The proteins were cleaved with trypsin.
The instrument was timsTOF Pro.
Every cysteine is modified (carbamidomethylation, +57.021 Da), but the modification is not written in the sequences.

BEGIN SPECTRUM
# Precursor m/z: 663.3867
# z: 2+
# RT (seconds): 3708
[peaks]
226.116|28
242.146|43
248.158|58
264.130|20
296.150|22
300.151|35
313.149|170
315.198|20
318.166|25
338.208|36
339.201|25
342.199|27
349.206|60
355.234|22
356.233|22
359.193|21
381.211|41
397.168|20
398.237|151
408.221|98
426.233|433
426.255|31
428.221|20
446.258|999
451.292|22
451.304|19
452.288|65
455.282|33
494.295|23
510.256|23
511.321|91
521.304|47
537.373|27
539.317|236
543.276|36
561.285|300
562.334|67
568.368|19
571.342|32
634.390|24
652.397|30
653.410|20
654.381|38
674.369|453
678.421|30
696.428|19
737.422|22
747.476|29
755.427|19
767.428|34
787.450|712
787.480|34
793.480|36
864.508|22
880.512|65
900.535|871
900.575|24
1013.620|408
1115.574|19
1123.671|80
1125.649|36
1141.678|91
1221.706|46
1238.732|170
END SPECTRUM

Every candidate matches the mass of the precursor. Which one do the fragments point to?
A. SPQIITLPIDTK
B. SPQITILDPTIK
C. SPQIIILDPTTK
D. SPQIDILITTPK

C

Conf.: secure
What each peak is: int PQ (226.116) | y_2 (248.158) | int PTT (300.151) | b_3 (313.149) | int PQI (339.201) | int ILD (342.199) | y_3 (349.206) | int QII (355.234) | a_4 (398.237) | b_4-H2O (408.221) | b_4 (426.233) | y_4 (446.258) | int PQII (452.288) | int IILD (455.282) | a_5 (511.321) | b_5-H2O (521.304) | b_5 (539.317) | y_5-H2O (543.276) | y_5 (561.285) | y_10-H2O^2 (562.334) | y_10^2 (571.342) | b_6-H2O (634.390) | b_6 (652.397) | parent-H2O^2 (654.381) | y_6 (674.369) | b_7-H2O (747.476) | y_7 (787.450) | b_8 (880.512) | y_8 (900.535) | y_9 (1013.620) | y_10-H2O (1123.671) | y_10 (1141.678) | y_11-NH3 (1221.706) | y_11 (1238.732)